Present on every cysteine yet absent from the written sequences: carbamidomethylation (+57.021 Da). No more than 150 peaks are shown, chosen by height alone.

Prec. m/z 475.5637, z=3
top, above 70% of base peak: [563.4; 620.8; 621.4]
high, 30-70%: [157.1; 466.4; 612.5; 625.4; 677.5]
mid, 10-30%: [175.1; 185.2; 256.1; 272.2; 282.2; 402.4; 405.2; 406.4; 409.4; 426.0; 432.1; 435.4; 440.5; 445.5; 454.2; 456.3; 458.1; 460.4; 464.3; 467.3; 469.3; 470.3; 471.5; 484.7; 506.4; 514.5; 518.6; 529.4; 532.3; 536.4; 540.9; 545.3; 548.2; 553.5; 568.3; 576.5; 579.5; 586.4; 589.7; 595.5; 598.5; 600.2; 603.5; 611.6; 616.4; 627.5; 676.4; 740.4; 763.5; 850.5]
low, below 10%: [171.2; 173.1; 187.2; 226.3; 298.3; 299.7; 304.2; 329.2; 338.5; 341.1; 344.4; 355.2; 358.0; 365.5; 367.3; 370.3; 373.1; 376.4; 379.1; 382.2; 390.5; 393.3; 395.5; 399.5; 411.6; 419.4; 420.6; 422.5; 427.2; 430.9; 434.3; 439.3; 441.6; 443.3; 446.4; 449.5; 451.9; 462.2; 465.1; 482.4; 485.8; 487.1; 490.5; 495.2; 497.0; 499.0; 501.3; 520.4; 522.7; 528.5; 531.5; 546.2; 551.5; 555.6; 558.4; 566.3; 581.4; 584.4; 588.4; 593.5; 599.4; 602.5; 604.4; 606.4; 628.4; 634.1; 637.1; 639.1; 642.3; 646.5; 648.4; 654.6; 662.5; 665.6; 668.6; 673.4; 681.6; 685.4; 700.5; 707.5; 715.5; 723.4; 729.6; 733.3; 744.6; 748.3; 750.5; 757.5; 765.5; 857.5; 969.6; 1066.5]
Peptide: AIDRTQDGYTER, 0.99
Mods: none; Calculated mass: 1423.6692 Da; Precursor mass error: +0.1 ppm; Intensity explained: 23%; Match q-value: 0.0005; Protein's organism: Pogona vitticeps; Measured neutral mass: 1423.669 Da
Peak identities: 157.1 = a2 or y1-H2O, 175.1 = y1, 185.2 = b2, 272.2 = a3, 282.2 = b3-H2O, 304.2 = y2, 405.2 = y3, 456.3 = b4, 563.4 = y9++, 568.3 = y4, 620.8 = y10++, 625.4 = y5, 677.5 = y11++, 685.4 = b6, 740.4 = y6, 857.5 = b8, 969.6 = y8

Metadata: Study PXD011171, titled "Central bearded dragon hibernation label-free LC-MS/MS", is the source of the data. The biological source of the sample is Pogona vitticeps. Proteolysis: trypsin. What were the spectra measured on? Orbitrap Fusion Lumos. Expect fragment mass errors of up to 0.5 m/z.